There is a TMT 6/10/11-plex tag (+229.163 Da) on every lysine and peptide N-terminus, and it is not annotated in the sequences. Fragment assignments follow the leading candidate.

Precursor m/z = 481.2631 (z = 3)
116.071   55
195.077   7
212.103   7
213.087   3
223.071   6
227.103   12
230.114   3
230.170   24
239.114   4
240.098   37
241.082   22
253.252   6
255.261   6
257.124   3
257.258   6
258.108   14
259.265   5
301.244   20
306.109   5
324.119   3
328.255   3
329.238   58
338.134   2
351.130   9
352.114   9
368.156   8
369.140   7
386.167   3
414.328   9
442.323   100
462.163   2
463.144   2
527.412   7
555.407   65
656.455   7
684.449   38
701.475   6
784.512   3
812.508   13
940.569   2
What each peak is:
| m/z | ion |
|---|---|
| 116.07 | y1+ |
| 227.10 | y2-H2O+ |
| 230.11 | internal-EQ-CO |
| 230.17 | cleaved tag |
| 240.10 | internal-EQ-H2O |
| 257.12 | internal-QQ |
| 258.11 | internal-EQ |
| 301.24 | a1+ |
| 329.24 | b1+ |
| 368.16 | internal-EQQ-H2O |
| 386.17 | internal-EQQ |
| 414.33 | a2+ |
| 442.32 | b2+ |
| 527.41 | a3+ |
| 555.41 | b3+ |
| 656.46 | a4+ |
| 684.45 | b4+ |
| 784.51 | a5+ |
| 812.51 | b5+ |
| 940.57 | b6+ |
Putative peptide: VLLEQQEQEP [0.99]
Calculated mass: 1440.7663 Da; Error: +0.8 ppm; Matched intensity: 80%; Bond coverage: 7 of 9; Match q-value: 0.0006; Observed mass: 1440.767 Da; Cleavage: one end was not made by the enzyme

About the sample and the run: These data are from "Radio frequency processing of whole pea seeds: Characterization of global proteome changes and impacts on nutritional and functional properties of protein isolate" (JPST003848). The analysed material came from Lathyrus oleraceus subsp. oleraceus. Experimental condition: material: seed protein isolate. Proteolysis was carried out with trypsin. Instrument: Q Exactive.